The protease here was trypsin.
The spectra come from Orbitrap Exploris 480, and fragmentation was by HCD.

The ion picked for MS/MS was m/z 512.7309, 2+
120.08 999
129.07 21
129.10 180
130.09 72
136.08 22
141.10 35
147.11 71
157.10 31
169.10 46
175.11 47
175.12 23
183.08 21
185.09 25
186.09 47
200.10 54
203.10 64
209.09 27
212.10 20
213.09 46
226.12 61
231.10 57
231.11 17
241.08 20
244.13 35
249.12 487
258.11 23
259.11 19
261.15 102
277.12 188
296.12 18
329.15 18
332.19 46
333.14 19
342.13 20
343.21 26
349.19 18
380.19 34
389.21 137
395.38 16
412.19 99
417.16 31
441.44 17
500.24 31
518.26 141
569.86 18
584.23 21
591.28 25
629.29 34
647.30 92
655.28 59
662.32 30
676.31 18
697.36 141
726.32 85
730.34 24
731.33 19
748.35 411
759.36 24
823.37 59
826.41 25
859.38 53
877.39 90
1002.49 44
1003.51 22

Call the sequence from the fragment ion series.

The neutral mass of the precursor (m/z 512.7309, 2+) is 1023.447 Da.

y series read C-terminus first; origin at water plus a proton (19.018):
y1 147.11: +128.09 = K
y2 261.15: +114.04 = N
y3 332.19: +71.04 = A
y4 389.21: +57.02 = G
y5 518.26: +129.05 = E
y6 647.30: +129.04 = E
y7 748.35: +101.05 = T
y8 877.39: +129.04 = E
From: last y ion; to: whole peptide (MH+); difference: 147.06 = F

Matched to FETEEGANK, 1023.451 Da calc.

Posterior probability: 0.99
Fragment annotation: {"120.08": "imm(F)", "249.12": "a2", "748.35": "y7", "277.12": "b2", "129.10": "y1-H2O", "518.26": "y5", "389.21": "y4", "261.15": "y2", "647.30": "y6", "877.39": "y8", "130.09": "y1-NH3", "147.11": "y1", "203.10": "internal-ET-CO", "231.10": "internal-ET", "859.38": "y8-H2O", "213.09": "internal-ET-H2O", "332.19": "y3", "244.13": "y2-NH3", "629.29": "y6-H2O", "500.24": "y5-H2O", "417.16": "internal-TEEG", "730.34": "y7-H2O", "258.11": "internal-EGA", "129.07": "internal-GA", "259.11": "b2-H2O"}